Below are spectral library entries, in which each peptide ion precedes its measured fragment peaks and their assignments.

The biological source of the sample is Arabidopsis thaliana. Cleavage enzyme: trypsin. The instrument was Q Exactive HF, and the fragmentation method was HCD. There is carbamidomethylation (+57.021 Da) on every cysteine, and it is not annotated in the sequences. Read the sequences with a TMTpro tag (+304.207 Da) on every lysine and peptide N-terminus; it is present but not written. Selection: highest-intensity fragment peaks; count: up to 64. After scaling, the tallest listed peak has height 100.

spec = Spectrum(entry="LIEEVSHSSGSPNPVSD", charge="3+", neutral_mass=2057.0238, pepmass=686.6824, mz_array=np.array([101.072, 102.055, 110.072, 120.081, 136.076, 158.093, 169.134, 175.119, 197.129, 210.025, 212.103, 213.087, 221.077, 227.102, 230.171, 235.093, 281.169, 284.124, 284.160, 289.682, 305.214, 345.198, 417.198, 418.299, 433.273, 450.299, 451.320, 462.266, 522.358, 531.384, 547.812, 548.372, 556.817, 561.330, 564.404, 569.798, 583.273, 586.336, 591.333, 600.333, 634.846, 643.849, 660.426, 663.357, 672.360, 682.341, 689.390, 697.869, 701.876, 706.871, 715.876, 788.466, 789.469, 798.920, 807.430, 812.427, 812.918, 821.423, 830.243, 888.537, 902.503, 957.568, 975.570, 1217.617]), intensity_array=np.array([11, 20, 59, 23, 37, 9, 76, 29, 30, 21, 43, 9, 24, 13, 25, 8, 15, 14, 15, 9, 20, 8, 14, 28, 21, 9, 60, 12, 10, 18, 14, 11, 12, 18, 11, 9, 8, 11, 8, 29, 18, 11, 13, 28, 31, 10, 26, 11, 16, 100, 60, 8, 37, 12, 23, 10, 14, 73, 12, 26, 15, 11, 37, 9]), assignment=["", "imm(E)", "imm(H)", "", "", "", "int(PV-CO)", "", "int(PV)", "", "int(PN)", "", "y2", "", "", "", "", "", "int(PVS)", "", "cleaved tag", "", "y4", "b1", "", "", "", "", "", "b2", "b7-H2O++", "", "b7++", "", "", "", "", "", "b8-H2O++", "b8++", "b9-H2O++", "b9++", "b3", "b10-H2O++", "b10++", "", "", "", "", "b11-H2O++", "b11++", "", "b4", "", "", "", "b13-NH3++", "b13++", "", "b5", "", "", "b6", ""])
Reliability: near certain, 99%

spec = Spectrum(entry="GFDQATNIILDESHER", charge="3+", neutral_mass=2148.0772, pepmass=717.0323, mz_array=np.array([101.071, 102.055, 110.072, 116.071, 120.081, 136.076, 169.133, 175.119, 197.128, 200.140, 213.087, 214.107, 216.098, 226.082, 230.170, 232.140, 243.134, 244.093, 245.077, 305.214, 312.669, 321.182, 326.171, 328.149, 358.161, 362.235, 376.699, 388.288, 404.283, 412.218, 434.256, 440.213, 450.317, 451.319, 509.303, 522.356, 528.252, 533.325, 550.388, 558.789, 564.403, 578.379, 579.378, 604.357, 606.341, 624.331, 649.455, 657.293, 662.367, 692.462, 752.389, 772.320, 775.451, 806.509, 823.426, 885.404, 891.582, 904.492, 956.502, 998.488, 1001.510, 1018.520, 1019.519, 1038.513]), intensity_array=np.array([9, 17, 12, 9, 21, 24, 30, 23, 23, 12, 8, 10, 13, 8, 23, 10, 7, 13, 8, 20, 11, 8, 17, 8, 9, 11, 11, 11, 9, 9, 16, 13, 7, 92, 17, 18, 12, 20, 19, 8, 11, 7, 98, 16, 8, 35, 11, 22, 55, 10, 24, 19, 27, 9, 14, 32, 7, 24, 14, 28, 11, 7, 100, 14]), assignment=["imm(Q)", "imm(E)", "imm(H)", "", "imm(F)", "", "", "y1", "", "", "", "", "", "", "", "", "", "", "", "cleaved tag", "", "", "", "", "int(LDE)", "b1", "", "", "", "", "", "", "", "", "b2", "", "y4", "", "", "", "", "", "", "", "", "b3", "", "y5", "", "", "b4", "y6", "", "", "b5", "y7", "", "", "", "y8", "", "", "", "b7"])
Reliability: near certain, 99%

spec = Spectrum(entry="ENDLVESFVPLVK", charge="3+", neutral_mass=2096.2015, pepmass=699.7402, mz_array=np.array([102.055, 103.055, 119.280, 120.081, 136.075, 171.076, 175.119, 181.061, 183.149, 185.164, 197.128, 199.071, 201.123, 207.112, 211.144, 217.082, 219.149, 229.118, 230.170, 232.177, 235.107, 298.139, 305.213, 310.211, 316.150, 332.167, 346.139, 374.711, 380.765, 388.287, 388.708, 406.260, 415.239, 434.256, 438.242, 450.316, 451.319, 456.318, 473.281, 502.765, 531.361, 548.299, 549.385, 550.388, 662.323, 663.325, 663.468, 742.515, 748.415, 759.521, 760.523, 775.407, 776.409, 847.481, 859.592, 875.477, 1004.519, 1063.556, 1073.540, 1091.550, 1210.621, 1220.609, 1238.616, 1337.689]), intensity_array=np.array([6, 4, 2, 76, 2, 2, 2, 5, 32, 2, 2, 9, 2, 5, 23, 2, 2, 8, 9, 2, 3, 14, 7, 3, 2, 7, 2, 1, 9, 4, 16, 1, 2, 7, 12, 3, 58, 1, 2, 2, 2, 4, 2, 50, 4, 87, 16, 1, 4, 3, 80, 5, 100, 3, 3, 31, 13, 1, 31, 10, 2, 5, 3, 1]), assignment=["imm(E)", "", "", "imm(F)", "", "", "", "", "int(PL-CO)", "", "int(VP)", "int(ES-H2O)", "int(DL-CO)", "int(SF-CO)", "int(PL)", "int(ES)", "", "int(DL)", "", "", "int(SF)", "int(VES-H2O)", "cleaved tag", "int(VPL)", "int(VES)", "", "", "", "y4++", "", "", "a1", "", "b1", "", "", "y1", "", "", "", "", "b2", "", "y2", "", "b3", "y3", "y4-H2O", "a4", "", "y4", "", "b4", "a5", "y5", "b5", "b6", "a7", "b7-H2O", "b7", "a8", "b8-H2O", "b8", "b9"])
Reliability: near certain, 99%

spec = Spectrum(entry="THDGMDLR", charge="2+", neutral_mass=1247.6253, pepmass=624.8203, mz_array=np.array([110.072, 112.087, 113.071, 115.087, 116.071, 136.076, 156.113, 158.092, 175.119, 219.496, 230.114, 230.171, 232.141, 232.177, 253.094, 271.176, 288.203, 301.783, 303.177, 304.096, 305.214, 321.209, 323.225, 329.678, 358.189, 362.236, 382.226, 386.202, 388.287, 390.303, 403.229, 406.262, 414.226, 418.299, 451.320, 481.223, 543.321, 556.180, 564.404, 591.292, 606.371, 651.437, 658.349, 665.342, 666.394, 689.297, 706.321, 763.445, 780.486, 806.326, 843.385, 908.427, 961.436, 962.455, 1019.492, 1073.509, 1074.522, 1075.519, 1076.513, 1088.530, 1089.527, 1091.544, 1092.537, 1093.540]), intensity_array=np.array([26, 4, 2, 2, 2, 2, 3, 6, 33, 4, 2, 10, 2, 3, 3, 7, 100, 2, 2, 4, 6, 2, 2, 3, 7, 2, 2, 2, 2, 3, 2, 6, 2, 5, 10, 8, 2, 4, 3, 36, 2, 3, 9, 6, 8, 2, 3, 10, 2, 2, 3, 7, 13, 3, 2, 2, 4, 4, 4, 5, 7, 9, 14, 19]), assignment=["imm(H)", "imm(R-NH3)", "", "", "", "", "", "y1-NH3", "y1", "", "", "", "", "", "int(HD)", "y2-NH3", "y2", "", "", "int(DGM)", "cleaved tag", "", "", "", "b4++", "", "", "y3-NH3", "", "", "y3", "b1", "", "", "", "b6++", "b2", "", "", "y5", "", "", "b3", "", "", "y6-NH3", "y6", "", "", "", "y7", "", "b6", "", "", "", "b7", "b7 isotope", "", "", "", "", "", ""])
Reliability: near certain, 99%

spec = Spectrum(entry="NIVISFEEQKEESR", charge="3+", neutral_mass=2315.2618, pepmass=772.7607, mz_array=np.array([110.072, 112.087, 120.081, 136.076, 158.093, 175.119, 190.095, 212.103, 229.130, 230.170, 232.177, 262.151, 305.214, 316.208, 388.287, 391.193, 391.263, 404.283, 419.257, 444.255, 451.320, 504.347, 505.327, 520.237, 532.342, 540.803, 557.377, 558.380, 605.324, 631.409, 659.441, 673.384, 744.495, 786.894, 813.515, 831.525, 832.442, 843.437, 892.970, 949.521, 952.540, 1044.056, 1063.574, 1071.063, 1071.562, 1078.571, 1079.071, 1080.075, 1085.579, 1107.639, 1209.637, 1338.680, 1485.752, 1530.751, 1555.767, 1572.783, 1685.869, 1784.939, 1998.053, 1999.012, 2002.023, 2004.026, 2006.041, 2008.035]), intensity_array=np.array([31, 10, 31, 8, 11, 52, 12, 11, 21, 61, 14, 73, 32, 9, 16, 22, 9, 12, 91, 12, 28, 29, 14, 14, 90, 11, 9, 27, 14, 100, 11, 9, 42, 11, 13, 24, 27, 10, 11, 9, 9, 10, 8, 10, 15, 16, 33, 62, 10, 8, 16, 16, 17, 11, 8, 58, 39, 22, 10, 9, 21, 25, 26, 28]), assignment=["", "imm(R-NH3)", "imm(F)", "", "y1-NH3", "y1", "", "", "", "", "", "y2", "cleaved tag", "", "", "y3", "a1", "", "b1", "", "", "a2", "", "y4", "b2", "y6++", "", "", "y7++", "b3", "", "", "b4", "y10++", "b5-H2O", "b5", "", "y11++", "y12++", "y13++", "y5", "", "y6-NH3", "", "", "", "", "", "", "b7", "y7", "y8", "y9", "", "y10-NH3", "y10", "y11", "y12", "", "", "", "", "", ""])
Reliability: near certain, 99%

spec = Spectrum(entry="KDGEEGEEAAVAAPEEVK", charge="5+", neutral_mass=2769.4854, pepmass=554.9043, mz_array=np.array([102.055, 110.072, 120.081, 136.076, 143.118, 157.076, 159.077, 169.097, 171.113, 174.103, 175.119, 183.113, 187.071, 197.129, 199.108, 201.123, 219.577, 227.103, 230.170, 241.082, 242.150, 259.093, 304.161, 305.214, 343.197, 356.145, 369.177, 388.288, 426.775, 433.273, 434.257, 442.157, 442.271, 450.316, 451.320, 453.267, 455.287, 508.341, 519.807, 522.357, 533.617, 533.769, 550.389, 584.329, 594.288, 612.840, 623.368, 663.362, 664.350, 677.360, 679.431, 680.873, 723.381, 741.380, 741.881, 777.397, 780.351, 803.922, 808.472, 809.473, 812.917, 862.451, 893.437, 905.527]), intensity_array=np.array([28, 4, 5, 10, 4, 24, 4, 3, 9, 9, 10, 5, 9, 4, 10, 5, 3, 19, 11, 4, 9, 4, 7, 11, 5, 14, 6, 8, 10, 3, 7, 7, 4, 5, 100, 10, 4, 9, 14, 7, 6, 6, 24, 16, 3, 17, 9, 5, 5, 27, 10, 5, 3, 5, 29, 19, 27, 3, 4, 4, 31, 4, 5, 6]), assignment=["imm(E)", "", "", "", "int(AV-CO)", "", "int(GE-CO)", "int(AP)", "int(AV)", "", "", "", "int(GE)", "", "int(PE-CO)", "", "", "int(PE)", "", "int(EE-H2O)", "int(AAV)", "int(EE)", "", "cleaved tag", "", "int(PEE)", "int(AAPE)", "", "b2++", "", "", "", "", "", "y1", "y5++", "b3++", "", "b4++", "", "", "", "y2", "b5++", "", "b6++", "", "", "", "b7++", "y3", "", "", "", "b8++", "b9++", "", "", "y4", "y4 isotope", "b10++", "b11++", "", "y5"])
Reliability: near certain, 99%